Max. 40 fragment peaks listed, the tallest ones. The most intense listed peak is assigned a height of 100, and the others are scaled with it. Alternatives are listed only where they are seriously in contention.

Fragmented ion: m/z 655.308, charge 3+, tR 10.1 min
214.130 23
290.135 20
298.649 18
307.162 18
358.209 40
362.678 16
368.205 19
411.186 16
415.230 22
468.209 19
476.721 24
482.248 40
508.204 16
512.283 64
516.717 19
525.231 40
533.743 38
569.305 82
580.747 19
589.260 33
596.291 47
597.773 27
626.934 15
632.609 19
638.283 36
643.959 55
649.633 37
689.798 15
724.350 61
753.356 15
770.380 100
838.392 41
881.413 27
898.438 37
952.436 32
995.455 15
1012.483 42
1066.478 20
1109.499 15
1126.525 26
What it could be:
  RGPGNNQNNNQNSGPGPNK [0.99]
Modified residues: none
Molecular formula: C76H122N32O30
Backbone bonds with an ion: 13 of 18
From protein: LD07162p (vig, Q9V426)
Residues the ladder does not order: R1-G2, P3-G4, N12-S13, P17-K19
Ions assigned:
214.130	b2
290.135	b6-17^2+
298.649	b6^2+
358.209	y3
362.678	b7^2+
368.205	b4
411.186	b8-17^2+
415.230	y4
468.209	b9-17^2+
476.721	b9^2+
482.248	b5
512.283	y5
525.231	b10-17^2+
533.743	b10^2+
569.305	y6
589.260	b11-17^2+
596.291	b6
597.773	b11^2+
649.633	p-17^3+
689.798	b13-17^2+
724.350	b7
753.356	y8-17
770.380	y8
838.392	b8
881.413	y9-17
898.438	y9
952.436	b9
995.455	y10-17
1012.483	y10
1066.478	b10
1109.499	y11-17
1126.525	y11

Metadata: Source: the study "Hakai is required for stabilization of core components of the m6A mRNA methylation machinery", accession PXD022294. Sample organism: Drosophila melanogaster. Sample details: strain: S2R+; material: cells; silac mix: Hakai knockdown (heavy) vs lacZ control knockdown (light), forward. Digested with trypsin. These are HCD spectra acquired on Q Exactive Plus.